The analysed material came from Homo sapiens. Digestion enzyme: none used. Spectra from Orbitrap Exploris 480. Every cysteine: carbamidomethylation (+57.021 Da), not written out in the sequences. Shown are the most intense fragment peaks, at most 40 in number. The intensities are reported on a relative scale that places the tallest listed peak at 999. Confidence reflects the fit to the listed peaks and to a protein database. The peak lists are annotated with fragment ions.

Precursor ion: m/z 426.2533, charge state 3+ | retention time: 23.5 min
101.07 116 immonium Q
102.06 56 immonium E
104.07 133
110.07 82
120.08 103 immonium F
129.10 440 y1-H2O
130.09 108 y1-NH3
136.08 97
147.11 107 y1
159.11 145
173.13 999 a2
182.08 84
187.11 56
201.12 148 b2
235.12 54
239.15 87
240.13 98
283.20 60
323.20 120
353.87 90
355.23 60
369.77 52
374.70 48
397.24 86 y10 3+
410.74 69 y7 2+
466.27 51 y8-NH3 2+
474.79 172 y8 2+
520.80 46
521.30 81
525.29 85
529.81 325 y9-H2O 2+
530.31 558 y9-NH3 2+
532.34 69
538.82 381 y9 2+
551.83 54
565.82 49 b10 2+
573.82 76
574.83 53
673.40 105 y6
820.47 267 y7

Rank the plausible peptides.
1. SIQKFGERALK | 99%